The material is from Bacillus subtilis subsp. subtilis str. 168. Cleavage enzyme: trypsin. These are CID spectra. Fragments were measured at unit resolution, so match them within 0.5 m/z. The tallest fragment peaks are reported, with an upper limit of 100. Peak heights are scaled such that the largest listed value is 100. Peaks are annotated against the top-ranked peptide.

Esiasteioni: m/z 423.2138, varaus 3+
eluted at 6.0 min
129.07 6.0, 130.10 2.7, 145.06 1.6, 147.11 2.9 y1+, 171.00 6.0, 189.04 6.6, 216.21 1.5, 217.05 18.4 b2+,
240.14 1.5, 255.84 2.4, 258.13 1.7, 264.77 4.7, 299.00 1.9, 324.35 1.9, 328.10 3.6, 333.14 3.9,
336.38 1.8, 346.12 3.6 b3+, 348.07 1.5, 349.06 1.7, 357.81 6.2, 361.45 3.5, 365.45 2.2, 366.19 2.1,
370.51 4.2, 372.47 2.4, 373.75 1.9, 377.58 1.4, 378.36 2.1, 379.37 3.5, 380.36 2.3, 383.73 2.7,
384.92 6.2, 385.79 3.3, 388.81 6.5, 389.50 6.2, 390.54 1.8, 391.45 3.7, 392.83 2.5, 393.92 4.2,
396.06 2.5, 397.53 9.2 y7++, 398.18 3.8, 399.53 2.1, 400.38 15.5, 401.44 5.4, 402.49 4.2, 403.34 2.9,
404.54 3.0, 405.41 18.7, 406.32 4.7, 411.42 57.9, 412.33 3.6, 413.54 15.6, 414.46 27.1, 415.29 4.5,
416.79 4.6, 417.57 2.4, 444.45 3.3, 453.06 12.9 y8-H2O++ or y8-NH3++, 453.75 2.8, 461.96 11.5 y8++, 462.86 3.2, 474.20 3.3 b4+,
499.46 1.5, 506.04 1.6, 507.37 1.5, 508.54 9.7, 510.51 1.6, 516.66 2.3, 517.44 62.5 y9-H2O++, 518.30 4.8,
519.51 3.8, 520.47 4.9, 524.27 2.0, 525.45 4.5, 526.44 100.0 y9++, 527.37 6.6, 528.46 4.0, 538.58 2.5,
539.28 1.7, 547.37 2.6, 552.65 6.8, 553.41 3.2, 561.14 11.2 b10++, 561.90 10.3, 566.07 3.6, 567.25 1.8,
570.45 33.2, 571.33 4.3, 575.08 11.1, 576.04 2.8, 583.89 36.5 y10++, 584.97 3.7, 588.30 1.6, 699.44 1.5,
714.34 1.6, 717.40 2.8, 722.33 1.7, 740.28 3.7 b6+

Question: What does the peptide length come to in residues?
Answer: 11 residues in total.

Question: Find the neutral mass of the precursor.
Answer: Subtract 1.00728 from the m/z and multiply the result by 3: 1266.620 Da.

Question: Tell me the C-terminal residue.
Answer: K (lysine).

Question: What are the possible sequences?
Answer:
#1 TDEQEHPGVKK, near certain, 99%